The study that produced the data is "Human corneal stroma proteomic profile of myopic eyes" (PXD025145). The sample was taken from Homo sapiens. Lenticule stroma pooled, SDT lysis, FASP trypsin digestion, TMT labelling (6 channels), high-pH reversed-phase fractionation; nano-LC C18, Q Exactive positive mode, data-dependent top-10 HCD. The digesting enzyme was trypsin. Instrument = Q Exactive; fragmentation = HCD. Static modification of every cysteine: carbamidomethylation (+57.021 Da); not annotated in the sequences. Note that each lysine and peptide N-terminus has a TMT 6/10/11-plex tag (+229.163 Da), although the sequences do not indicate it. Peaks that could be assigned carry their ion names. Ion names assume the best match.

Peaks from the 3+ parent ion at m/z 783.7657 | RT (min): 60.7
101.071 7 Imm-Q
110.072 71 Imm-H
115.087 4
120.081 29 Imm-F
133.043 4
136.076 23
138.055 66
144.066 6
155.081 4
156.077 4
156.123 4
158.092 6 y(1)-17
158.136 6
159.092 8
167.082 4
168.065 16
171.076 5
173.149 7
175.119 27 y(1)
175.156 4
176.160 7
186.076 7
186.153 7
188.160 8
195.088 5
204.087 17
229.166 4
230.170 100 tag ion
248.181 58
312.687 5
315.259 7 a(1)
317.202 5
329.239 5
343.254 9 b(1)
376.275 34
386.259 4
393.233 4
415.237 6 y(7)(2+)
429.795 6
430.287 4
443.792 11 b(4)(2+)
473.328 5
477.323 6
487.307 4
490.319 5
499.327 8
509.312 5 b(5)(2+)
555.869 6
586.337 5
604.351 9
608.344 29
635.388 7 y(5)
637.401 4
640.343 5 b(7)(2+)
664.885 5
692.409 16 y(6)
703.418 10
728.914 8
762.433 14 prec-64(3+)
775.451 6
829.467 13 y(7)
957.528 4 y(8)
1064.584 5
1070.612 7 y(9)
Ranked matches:
#1 LKGEMM[+15.9949]DLQHGSLFLR, 0.90
#2 LKGEM[+15.9949]MDLQHGSLFLR, 0.05
The site of the modification is ambiguous.
Theoretical neutral mass: 2348.2750 Da
Bond coverage: 9 of 15
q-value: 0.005
Protein: L-lactate dehydrogenase A chain (LDHA, P00338)
Stretches of unproven order: K2-E4, M6-D7, S12-L15